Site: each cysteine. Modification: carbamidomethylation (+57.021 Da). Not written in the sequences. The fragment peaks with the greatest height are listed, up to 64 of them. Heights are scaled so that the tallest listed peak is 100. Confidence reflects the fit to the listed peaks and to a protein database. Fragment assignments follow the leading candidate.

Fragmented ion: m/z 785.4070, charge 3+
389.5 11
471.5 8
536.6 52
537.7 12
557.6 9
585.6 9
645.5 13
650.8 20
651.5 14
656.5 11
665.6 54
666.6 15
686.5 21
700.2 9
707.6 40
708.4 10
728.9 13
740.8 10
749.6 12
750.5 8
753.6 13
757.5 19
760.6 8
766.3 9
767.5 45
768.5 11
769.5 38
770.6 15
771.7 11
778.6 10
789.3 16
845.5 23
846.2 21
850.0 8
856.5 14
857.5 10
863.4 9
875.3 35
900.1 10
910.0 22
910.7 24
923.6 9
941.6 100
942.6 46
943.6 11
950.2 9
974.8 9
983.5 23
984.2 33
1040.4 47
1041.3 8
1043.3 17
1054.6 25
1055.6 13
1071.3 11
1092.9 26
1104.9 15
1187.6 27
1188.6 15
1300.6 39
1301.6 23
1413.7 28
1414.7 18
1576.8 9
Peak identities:
665.6,y5
778.6,y6
941.6,y7
471.5,y7(2+)
1054.6,y8
850.0,y14(2+)
950.2,y16(2+)
1043.3,y18(2+)
1092.9,y19(2+)
656.5,b7
769.5,b8
856.5,b9
1187.6,b12
1300.6,b13
650.8,b13(2+)
1413.7,b14
707.6,b14(2+)
1576.8,b15
789.3,b15(2+)
845.5,b16(2+)
910.0,b17(2+)
983.5,b18(2+)
1040.4,b19(2+)
1104.9,b20(2+)
760.6,y6-18
923.6,y7-18
974.8,b18-18(2+)
536.6,b11(2+) or y4
666.6,y5 13C
770.6,b8 13C
857.5,b9 13C
942.6,y7 13C
1055.6,y8 13C
1188.6,b12 13C
1301.6,b13 13C
1414.7,b14 13C
First choice: AVVGEEALSSEDLLYLEFLEK (99%)
Error: +2.2 ppm
Share of listed intensity explained: 67%
Bond coverage: 15 of 20
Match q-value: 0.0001

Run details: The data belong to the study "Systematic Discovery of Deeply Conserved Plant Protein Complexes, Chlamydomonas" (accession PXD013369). Biological source: Chlamydomonas reinhardtii. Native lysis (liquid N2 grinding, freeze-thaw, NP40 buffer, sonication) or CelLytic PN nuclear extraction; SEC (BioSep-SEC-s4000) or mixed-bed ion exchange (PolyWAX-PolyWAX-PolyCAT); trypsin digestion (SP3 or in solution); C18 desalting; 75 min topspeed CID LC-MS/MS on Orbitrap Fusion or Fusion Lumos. Experimental condition: run type: fraction series; material: whole cells; fraction: 50. Digestion: trypsin. Fragmentation mode: CID. Expect fragment mass errors of up to 0.5 m/z.